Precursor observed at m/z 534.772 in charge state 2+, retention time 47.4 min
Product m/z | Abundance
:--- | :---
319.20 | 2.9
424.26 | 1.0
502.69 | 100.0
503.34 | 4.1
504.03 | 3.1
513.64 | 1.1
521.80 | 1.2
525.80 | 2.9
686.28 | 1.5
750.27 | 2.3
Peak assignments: y3 319.20 | precursor-H2O^2 525.80 | b4 750.27
ID: (+229.16)-M(+15.99)LMESGR, 0.35; or (+229.16)-MLM(+15.99)ESGR, 0.25; or anything else, 0.40
The peaks do not settle the modification site.
Measured neutral mass: 1067.529 Da

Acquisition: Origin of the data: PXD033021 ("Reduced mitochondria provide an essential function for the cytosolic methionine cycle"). In terms of species, the sample is from Paratrimastix pyriformis. The study maps the subcellular proteome of the free-living anaerobic flagellate Paratrimastix pyriformis, which has reduced mitochondria, using LOPIT. Differential centrifugation fractions were TMT-labelled, pooled into one multiplex and split into high-pH reversed-phase fractions, to assign proteins to organelles including those of one-carbon folate metabolism. The sample: material: cells; tmt channels: differential centrifugation subcellular fractions (LOPIT). Protein cleavage by trypsin. Precursors were fragmented using CID; instrument: Orbitrap Fusion. Fragment masses are of low resolution, good to about 0.5 m/z.